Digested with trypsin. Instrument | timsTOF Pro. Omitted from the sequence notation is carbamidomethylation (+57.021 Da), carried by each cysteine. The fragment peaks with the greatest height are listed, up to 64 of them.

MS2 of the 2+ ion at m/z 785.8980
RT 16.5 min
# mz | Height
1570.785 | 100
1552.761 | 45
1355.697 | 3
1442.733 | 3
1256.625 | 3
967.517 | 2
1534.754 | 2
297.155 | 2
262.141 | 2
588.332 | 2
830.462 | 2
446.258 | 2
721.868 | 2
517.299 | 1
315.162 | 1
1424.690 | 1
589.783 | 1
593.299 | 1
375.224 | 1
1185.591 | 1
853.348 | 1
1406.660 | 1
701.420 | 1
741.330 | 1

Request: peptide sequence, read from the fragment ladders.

The precursor ion (m/z 785.8980, charge 2+) has a neutral mass of 1569.781 Da.

Here is the y series, read from the C-terminus and starting from water plus a proton (19.018):
y2 262.141: +243.123 = a gap (could be D + K, or R + S, in either order)
y3 375.224: +113.083 = L/I
y4 446.258: +71.034 = A
y5 517.299: +71.041 = A
y6 588.332: +71.033 = A
y7 701.420: +113.088 = L/I
y8 830.462: +129.042 = E
y9 967.517: +137.055 = H
y11 1185.591: +218.074 = a gap (could be A + M(+15.99), or M + S, in either order)
y12 1256.625: +71.034 = A
y13 1355.697: +99.072 = V
y14 1442.733: +87.036 = S
The last y ion falls 128.06 short of MH+, which corresponds to Q

b-ion ladder, read starting at the N-terminus, from a single proton (1.007):
b(n) 315.162: +314.155 = a gap (could be K + W, or Q + W, in either order)
b(n) 741.330: +426.168 = an unresolved gap
b(n) 1424.690: +683.360 = an unresolved gap
Delta (MH+ - H2O - last b): 128.09 = K

Between the cleavages of b 1424.690 and y 262.141, by the precursor mass: 115.04 = D

That gives QSVA<218.074>HELAAALDK; these steps do not settle the rest. L is written for L/I.

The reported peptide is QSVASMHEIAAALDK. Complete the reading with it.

Gap 218.074 -> SM (218.073)
Peptide mass: 1569.782 Da (calculated).

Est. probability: 0.99
Identified fragments: 262.141 (y2+); 297.155 (b3-H2O+); 315.162 (b3+); 375.224 (y3+); 446.258 (y4+); 517.299 (y5+); 588.332 (y6+); 589.783 (b12-H2O++); 593.299 (y11++); 701.420 (y7+); 721.868 (y14++); 741.330 (b7+); 830.462 (y8+); 853.348 (b8-NH3+); 967.517 (y9+); 1185.591 (y11+); 1256.625 (y12+); 1355.697 (y13+); 1406.660 (b14-H2O+); 1424.690 (b14+); 1442.733 (y14+); 1570.785 (prec+)